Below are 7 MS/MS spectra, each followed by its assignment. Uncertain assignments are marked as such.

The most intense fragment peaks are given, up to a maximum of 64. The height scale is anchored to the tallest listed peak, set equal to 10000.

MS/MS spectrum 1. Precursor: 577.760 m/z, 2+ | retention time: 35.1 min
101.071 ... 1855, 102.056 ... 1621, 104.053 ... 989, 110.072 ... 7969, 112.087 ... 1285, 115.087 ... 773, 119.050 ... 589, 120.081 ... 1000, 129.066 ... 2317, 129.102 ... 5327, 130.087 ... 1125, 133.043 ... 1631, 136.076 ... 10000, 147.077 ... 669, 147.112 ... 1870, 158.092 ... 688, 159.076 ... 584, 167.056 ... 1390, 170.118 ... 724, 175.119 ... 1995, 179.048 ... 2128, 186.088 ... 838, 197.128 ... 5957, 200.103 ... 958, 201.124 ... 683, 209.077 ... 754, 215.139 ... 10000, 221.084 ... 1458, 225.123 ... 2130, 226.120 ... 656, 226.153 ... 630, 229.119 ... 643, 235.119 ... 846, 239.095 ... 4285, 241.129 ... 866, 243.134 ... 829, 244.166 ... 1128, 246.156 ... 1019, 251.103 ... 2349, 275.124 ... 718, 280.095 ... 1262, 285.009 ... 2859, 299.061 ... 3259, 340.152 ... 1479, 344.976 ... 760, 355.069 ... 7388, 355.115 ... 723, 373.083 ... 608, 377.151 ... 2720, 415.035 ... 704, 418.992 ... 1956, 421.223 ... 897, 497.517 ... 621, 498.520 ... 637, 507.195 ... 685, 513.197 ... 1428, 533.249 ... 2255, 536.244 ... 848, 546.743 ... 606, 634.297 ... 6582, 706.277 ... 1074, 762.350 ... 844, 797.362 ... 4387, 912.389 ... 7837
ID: EIDYTRPTC(+57.02), probability 99%
Molecular formula: C48H75N13O18S
Neutral mass: 1153.505 Da
Fragment annotation: 102.056 (a1) | 112.087 (R-NH3 immonium) | 133.043 (C(cam) immonium) | 136.076 (Y immonium) | 179.048 (y1) | 215.139 (a2) | 225.123 (b2-H2O) | 243.134 (b2) | 280.095 (y2) | 340.152 (b3-H2O) | 377.151 (y3) | 533.249 (y4) | 536.244 (DYTR internal) | 634.297 (y5) | 797.362 (y6) | 912.389 (y7)

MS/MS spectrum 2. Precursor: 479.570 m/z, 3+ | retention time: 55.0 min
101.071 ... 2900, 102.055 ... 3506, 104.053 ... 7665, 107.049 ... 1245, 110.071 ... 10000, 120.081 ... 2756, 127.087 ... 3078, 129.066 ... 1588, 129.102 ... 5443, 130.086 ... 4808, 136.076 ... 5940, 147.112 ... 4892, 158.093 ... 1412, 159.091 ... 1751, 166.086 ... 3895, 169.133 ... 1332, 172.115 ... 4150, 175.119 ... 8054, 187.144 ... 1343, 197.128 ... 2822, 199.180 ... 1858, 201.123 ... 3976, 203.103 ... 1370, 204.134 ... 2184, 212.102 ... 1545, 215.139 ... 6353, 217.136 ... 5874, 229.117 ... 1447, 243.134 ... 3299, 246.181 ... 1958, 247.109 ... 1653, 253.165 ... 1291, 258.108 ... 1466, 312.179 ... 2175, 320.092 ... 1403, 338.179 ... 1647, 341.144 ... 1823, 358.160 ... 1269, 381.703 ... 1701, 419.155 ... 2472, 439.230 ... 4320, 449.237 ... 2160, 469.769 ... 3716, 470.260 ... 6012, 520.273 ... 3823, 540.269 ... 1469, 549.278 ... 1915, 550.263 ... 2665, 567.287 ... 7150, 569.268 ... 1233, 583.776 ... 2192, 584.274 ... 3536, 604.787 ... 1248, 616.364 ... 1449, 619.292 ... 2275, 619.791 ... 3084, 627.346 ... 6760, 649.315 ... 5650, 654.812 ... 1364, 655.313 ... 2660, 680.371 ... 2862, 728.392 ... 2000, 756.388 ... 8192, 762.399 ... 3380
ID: TTTEELTDK(+57.02)WR, probability 30% or another sequence or form, probability 70%
Neutral mass: 1435.688 Da
Fragment annotation: 102.055 (E immonium) | 158.093 (y1-NH3) | 159.091 (W immonium) | 175.119 (y1) | 203.103 (b2) | 381.703 (y5++) | 567.287 (y8++) | 762.399 (y5)

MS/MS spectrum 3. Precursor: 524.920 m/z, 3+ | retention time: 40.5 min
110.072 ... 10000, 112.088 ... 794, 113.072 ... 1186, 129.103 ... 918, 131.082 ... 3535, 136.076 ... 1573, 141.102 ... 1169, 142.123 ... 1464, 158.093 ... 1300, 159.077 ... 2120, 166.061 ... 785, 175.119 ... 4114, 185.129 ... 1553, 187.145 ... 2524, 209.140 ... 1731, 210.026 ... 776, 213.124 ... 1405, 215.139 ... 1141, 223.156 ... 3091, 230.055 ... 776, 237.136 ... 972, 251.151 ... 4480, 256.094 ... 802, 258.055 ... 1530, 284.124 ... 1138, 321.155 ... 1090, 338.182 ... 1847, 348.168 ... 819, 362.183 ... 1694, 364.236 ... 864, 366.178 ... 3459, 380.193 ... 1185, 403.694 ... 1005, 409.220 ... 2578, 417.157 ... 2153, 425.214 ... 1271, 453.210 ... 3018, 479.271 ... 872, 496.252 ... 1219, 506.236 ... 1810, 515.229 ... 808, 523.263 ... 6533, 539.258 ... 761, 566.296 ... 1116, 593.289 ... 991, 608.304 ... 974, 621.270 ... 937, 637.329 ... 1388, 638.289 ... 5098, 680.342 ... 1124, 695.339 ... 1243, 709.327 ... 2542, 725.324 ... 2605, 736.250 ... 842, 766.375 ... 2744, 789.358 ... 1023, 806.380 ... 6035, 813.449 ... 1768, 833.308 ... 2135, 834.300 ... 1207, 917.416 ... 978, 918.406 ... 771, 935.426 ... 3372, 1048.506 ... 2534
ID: ASDIHIEPADNAYR via the M+1 peak, probability 99%
Molecular formula: C67H102N20O24
Neutral mass: 1571.738 Da (M+1 peak)
Fragment annotation: 110.072 (H immonium) | 112.088 (R-NH3 immonium) | 131.082 (a2) | 136.076 (Y immonium) | 158.093 (y1-NH3) | 159.077 (b2) | 175.119 (y1) | 223.156 (IH-CO internal) | 251.151 (IH internal) | 256.094 (b3-H2O) | 284.124 (PAD internal) | 321.155 (y2-NH3) | 338.182 (y2) | 362.183 (HIE-H2O internal) | 364.236 (IHI internal) | 366.178 (DIH internal) | 380.193 (HIE internal) | 403.694 (y7++) | 409.220 (y3) | 453.210 (SDIH internal) | 506.236 (b5-H2O) | 523.263 (y4) | 593.289 (y10++) | 621.270 (y5-NH3) | 637.329 (b6) | 638.289 (y5) | 709.327 (y6) | 766.375 (b7) | 789.358 (y7-NH3) | 806.380 (y7) | 917.416 (y8-H2O) | 918.406 (y8-NH3) | 935.426 (y8) | 1048.506 (y9)

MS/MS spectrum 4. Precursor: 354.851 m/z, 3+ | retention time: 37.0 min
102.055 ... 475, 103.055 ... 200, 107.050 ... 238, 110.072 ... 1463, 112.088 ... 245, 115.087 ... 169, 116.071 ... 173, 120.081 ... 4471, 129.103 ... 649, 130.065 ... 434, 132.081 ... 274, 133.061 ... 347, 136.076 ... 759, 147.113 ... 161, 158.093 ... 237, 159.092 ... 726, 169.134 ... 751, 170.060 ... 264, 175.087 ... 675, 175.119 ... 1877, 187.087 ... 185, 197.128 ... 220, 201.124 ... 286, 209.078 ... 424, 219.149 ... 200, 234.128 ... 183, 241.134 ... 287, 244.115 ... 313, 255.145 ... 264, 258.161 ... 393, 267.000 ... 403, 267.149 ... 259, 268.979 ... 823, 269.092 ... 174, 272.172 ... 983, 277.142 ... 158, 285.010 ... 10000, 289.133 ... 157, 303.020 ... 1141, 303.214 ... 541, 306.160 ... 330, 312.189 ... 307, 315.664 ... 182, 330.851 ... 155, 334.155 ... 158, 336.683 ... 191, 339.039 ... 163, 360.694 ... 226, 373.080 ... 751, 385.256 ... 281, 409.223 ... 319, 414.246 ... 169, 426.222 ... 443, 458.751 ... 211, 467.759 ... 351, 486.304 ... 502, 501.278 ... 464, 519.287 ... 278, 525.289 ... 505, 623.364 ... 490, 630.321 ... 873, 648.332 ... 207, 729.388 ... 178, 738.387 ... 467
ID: unassigned
Neutral mass: 1061.531 Da

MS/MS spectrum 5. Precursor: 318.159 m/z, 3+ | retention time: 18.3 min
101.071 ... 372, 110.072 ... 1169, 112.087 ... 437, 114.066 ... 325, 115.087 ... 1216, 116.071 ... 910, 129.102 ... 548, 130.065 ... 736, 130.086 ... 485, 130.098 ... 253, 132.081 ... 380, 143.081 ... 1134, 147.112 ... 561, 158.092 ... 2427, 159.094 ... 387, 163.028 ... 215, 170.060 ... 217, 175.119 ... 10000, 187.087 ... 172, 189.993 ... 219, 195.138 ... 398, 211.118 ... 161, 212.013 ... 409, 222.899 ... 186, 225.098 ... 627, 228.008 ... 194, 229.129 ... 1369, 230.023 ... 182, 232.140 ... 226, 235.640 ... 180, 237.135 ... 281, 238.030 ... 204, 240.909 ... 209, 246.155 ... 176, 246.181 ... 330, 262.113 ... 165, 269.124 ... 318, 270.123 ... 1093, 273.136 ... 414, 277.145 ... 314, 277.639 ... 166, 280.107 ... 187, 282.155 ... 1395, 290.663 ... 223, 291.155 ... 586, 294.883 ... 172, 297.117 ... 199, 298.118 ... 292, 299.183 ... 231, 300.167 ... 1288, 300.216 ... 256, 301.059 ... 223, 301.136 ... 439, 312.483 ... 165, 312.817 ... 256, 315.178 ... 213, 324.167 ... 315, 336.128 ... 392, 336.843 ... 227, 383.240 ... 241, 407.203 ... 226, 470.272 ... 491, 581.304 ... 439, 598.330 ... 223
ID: GQ(-17.03)WQSHVK, probability 40% or GQWQ(-17.03)SHVK, probability 30% or another sequence or form, probability 30%
Positional isomers that this scan does not fully resolve.
Neutral mass: 951.455 Da
Fragment annotation for the first candidate: 101.071 (Q immonium) | 110.072 (H immonium) | 129.102 (y1-H2O) | 130.086 (y1-NH3) | 147.112 (y1) | 159.094 (W immonium) | 235.640 (y4++) | 246.181 (y2) | 290.663 (y5-H2O++) | 291.155 (y5-NH3++) | 312.483 (precursor-NH3+++) | 383.240 (y3) | 470.272 (y4) | 581.304 (y5-NH3) | 598.330 (y5)

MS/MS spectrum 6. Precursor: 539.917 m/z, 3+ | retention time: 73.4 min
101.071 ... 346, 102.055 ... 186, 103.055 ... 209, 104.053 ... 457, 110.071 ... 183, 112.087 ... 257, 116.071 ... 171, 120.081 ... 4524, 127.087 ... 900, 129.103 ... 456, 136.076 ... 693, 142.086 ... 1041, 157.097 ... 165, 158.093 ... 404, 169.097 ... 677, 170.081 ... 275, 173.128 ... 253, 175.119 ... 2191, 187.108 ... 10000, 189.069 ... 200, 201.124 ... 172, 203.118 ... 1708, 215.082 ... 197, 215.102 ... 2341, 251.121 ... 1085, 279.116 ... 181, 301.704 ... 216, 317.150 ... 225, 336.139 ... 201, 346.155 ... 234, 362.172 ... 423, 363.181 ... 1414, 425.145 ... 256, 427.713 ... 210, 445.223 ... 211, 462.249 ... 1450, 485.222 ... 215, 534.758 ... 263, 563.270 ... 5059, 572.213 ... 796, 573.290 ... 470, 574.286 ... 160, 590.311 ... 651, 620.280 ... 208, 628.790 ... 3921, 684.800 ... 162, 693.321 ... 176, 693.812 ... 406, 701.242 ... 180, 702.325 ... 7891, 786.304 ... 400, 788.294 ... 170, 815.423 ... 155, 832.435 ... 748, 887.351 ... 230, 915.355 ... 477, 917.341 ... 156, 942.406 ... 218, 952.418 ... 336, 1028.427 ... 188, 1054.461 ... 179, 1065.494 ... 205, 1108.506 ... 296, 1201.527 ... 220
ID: DVFMGVDELQVGMR + a sodium ion in place of a proton (+21.982 Da) (site open), probability 90%
Neutral mass: 1616.729 Da
Fragment annotation: 101.071 (Q immonium) | 102.055 (E immonium) | 104.053 (M immonium) | 112.087 (R-NH3 immonium) | 120.081 (F immonium) | 129.103 (GV-CO internal) | 157.097 (GV internal) | 158.093 (y1-NH3) | 175.119 (y1) | 187.108 (a2) | 189.069 (MG internal) | 215.102 (b2) | 251.121 (FM-CO internal) | 279.116 (FM internal) | 336.139 (FMG internal) | 346.155 (y3-NH3) | 362.172 (b3) | 363.181 (y3) | 425.145 (MGVD(+21.98) internal) | 445.223 (y4-NH3) | 462.249 (y4) | 485.222 (y8++) | 534.758 (y9++) | 563.270 (y10++) | 590.311 (y5) | 620.280 (y11-NH3++) | 628.790 (y11++) | 693.321 (y12-H2O++) | 693.812 (y12-NH3++) | 702.325 (y12++) | 786.304 (b7) | 832.435 (y7) | 915.355 (b8) | 952.418 (y8-NH3) | 1028.427 (b9) | 1108.506 (y10-NH3)

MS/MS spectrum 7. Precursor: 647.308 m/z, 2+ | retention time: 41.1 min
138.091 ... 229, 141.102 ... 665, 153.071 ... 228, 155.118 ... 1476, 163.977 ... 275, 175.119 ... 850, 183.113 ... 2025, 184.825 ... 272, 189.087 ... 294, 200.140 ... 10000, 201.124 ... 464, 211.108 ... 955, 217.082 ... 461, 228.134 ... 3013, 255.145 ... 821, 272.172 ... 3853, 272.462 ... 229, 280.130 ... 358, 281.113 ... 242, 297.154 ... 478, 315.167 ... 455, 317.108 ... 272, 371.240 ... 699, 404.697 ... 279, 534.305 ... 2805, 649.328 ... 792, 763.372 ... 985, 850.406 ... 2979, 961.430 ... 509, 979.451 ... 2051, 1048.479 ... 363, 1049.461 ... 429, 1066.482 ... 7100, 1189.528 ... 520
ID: NLSESNDYVPR, probability 99%
Molecular formula: C54H84N16O21
Neutral mass: 1292.601 Da
Fragment annotation: 175.119 (y1) | 183.113 (LS-H2O internal) | 189.087 (SE-CO internal) | 200.140 (a2) | 201.124 (LS internal) | 211.108 (b2-NH3) | 217.082 (SE internal) | 228.134 (b2) | 255.145 (y2-NH3) | 272.172 (y2) | 297.154 (b3-H2O) | 315.167 (b3) | 317.108 (SND internal) | 371.240 (y3) | 534.305 (y4) | 649.328 (y5) | 763.372 (y6) | 850.406 (y7) | 961.430 (y8-H2O) | 979.451 (y8) | 1048.479 (y9-H2O) | 1049.461 (y9-NH3) | 1066.482 (y9)

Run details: Protein digestion was performed with trypsin. Instrument = Q Exactive HF; fragmentation = HCD.